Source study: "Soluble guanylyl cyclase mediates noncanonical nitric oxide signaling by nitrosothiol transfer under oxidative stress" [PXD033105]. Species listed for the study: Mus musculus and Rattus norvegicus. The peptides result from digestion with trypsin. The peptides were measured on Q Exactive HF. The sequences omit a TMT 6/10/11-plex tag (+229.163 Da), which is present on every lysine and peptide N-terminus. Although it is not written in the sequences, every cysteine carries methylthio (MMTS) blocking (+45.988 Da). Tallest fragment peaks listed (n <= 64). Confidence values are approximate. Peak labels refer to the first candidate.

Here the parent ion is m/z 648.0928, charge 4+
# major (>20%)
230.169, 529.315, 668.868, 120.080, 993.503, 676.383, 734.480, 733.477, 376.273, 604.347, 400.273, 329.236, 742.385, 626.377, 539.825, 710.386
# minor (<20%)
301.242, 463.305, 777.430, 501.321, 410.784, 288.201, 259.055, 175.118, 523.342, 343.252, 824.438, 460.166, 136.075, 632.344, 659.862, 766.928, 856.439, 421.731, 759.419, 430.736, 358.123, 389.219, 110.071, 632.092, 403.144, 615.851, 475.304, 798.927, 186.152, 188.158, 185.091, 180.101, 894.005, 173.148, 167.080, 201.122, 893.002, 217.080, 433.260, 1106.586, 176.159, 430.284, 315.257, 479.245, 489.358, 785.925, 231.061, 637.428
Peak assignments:
y(1) +K: 376.273
y(2) +S: 463.305
y(3) 2+ +K: 410.784
y(4) 2+ +E: 475.304
y(5) 2+ +E: 539.825
y(6) 2+ +E: 604.347
y(7) 2+ +E: 668.868
y(8) 2+ +M[Oxidation]: 742.385
y(9) 2+ +L: 798.927
y(10) 2+ +D: 856.439
b(1) +V: 329.236
b(2) +A: 400.273
b(3) +E: 529.315
b(4) +F: 676.383
b(5) +T: 777.430
b(7) +TD: 993.503
b(8) +L: 1106.586
y(7)-H2O 2+: 659.862
y(8)-CH4SO 2+: 710.386
y(9)-CH4SO 2+: 766.928
y(10)-CH4SO 2+: 824.438
b(5)-H2O: 759.419
a(1): 301.242
a(3): 501.321
precursor-CH4SO 4+: 632.092
int(TD): 217.080
F immonium: 120.080
whole tag: 230.169
precursor-CH4SO 4+ M+1: 632.344
Interpretation: VAEFTTDLM[Oxidation]EEEEKSK
Certainty: 0.99
Runners-up: n/a
Elemental formula: C104[13C]12H188N21[15N]3O39S
Calculated mass: 2588.3500 Da
Precursor mass error: -3.0 ppm
Share of listed intensity explained: 68%
Backbone bonds with an ion: 15 of 15
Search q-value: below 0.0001
Protein: Myosin-9 (Myh9, Q62812)
Residues: 1001-1016
Precursor neutral mass: 2588.342 Da